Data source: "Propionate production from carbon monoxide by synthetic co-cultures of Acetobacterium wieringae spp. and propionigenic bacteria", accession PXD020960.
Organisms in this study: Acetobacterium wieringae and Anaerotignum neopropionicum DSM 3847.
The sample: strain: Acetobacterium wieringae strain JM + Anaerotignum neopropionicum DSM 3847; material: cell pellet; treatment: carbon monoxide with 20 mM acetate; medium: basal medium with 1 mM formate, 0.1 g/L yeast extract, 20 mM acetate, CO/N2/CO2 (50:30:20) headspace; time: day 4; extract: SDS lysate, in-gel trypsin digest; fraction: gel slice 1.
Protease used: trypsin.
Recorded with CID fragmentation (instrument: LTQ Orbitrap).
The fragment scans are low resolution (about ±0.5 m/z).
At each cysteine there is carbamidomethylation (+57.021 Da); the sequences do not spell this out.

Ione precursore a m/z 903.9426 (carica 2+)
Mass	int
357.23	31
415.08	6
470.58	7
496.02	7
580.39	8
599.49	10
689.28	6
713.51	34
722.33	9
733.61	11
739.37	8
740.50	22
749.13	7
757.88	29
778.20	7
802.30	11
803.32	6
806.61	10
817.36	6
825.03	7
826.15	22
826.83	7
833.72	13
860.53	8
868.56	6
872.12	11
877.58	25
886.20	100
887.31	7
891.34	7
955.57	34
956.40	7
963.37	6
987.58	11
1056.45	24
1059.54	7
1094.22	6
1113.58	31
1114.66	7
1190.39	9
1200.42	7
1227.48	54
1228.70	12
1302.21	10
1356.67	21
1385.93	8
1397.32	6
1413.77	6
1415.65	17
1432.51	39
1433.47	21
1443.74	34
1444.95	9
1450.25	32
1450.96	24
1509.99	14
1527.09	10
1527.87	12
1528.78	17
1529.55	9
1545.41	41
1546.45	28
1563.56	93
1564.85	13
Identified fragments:
357.23 → y3+
599.49 → y5+
713.51 → y6+
955.57 → y8+
1056.45 → y9+
1113.58 → y10+
1227.48 → y11+
1356.67 → y12+
1443.74 → y13+
722.33 → y13++
757.88 → y14++
580.39 → b5+
1094.22 → b10+
1563.56 → b14+
963.37 → b9-H2O+
1190.39 → b11-H2O+
1432.51 → b13-H2O+
956.40 → y8+ iso1
1114.66 → y10+ iso1
1433.47 → b13-H2O+ iso1
Candidate: EYASENGTELNEILPK (confidence 99%)
Monoisotopic mass: 1805.8683 Da
Error: +1.3 ppm
Cleavages seen: 11 of 15
Precursor neutral mass: 1805.871 Da
Stretches of unproven order: E1-Y2, E9-L10, E12-I13, P15-K16